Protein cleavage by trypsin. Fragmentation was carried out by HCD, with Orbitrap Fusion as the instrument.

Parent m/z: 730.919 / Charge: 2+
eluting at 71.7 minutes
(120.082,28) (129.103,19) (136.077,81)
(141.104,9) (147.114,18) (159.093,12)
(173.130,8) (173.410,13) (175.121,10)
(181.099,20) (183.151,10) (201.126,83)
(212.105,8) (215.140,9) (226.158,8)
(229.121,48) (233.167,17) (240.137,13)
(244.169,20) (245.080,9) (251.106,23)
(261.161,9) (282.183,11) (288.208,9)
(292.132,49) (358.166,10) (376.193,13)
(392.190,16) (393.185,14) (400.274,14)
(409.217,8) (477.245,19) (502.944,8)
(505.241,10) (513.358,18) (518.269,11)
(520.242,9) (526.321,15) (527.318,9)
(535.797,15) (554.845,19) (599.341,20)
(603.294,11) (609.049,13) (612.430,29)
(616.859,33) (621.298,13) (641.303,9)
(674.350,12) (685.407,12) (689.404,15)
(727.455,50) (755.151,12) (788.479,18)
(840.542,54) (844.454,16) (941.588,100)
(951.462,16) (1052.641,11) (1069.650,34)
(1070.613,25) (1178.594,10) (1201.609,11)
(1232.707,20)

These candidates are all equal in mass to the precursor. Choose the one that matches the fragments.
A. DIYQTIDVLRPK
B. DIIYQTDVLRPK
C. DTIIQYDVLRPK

A, i.e. DIYQTIDVLRPK.

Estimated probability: 99%
Ions assigned: 941.588 [y8], 201.126 [a2], 136.077 [Y immonium], 840.542 [y7], 727.455 [y6], 292.132 [int(YQ)], 229.121 [b2], 1069.650 [y9], 616.859 [y10²⁺], 612.430 [y5], 244.169 [y2], 1232.707 [y10], 129.103 [y1-H2O], 147.114 [y1], 513.358 [y4], 392.190 [b3], 526.321 [y9-H2O²⁺], 400.274 [y3], 621.298 [b5], 520.242 [b4], 215.140 [int(TI)], 226.158 [y2-H2O]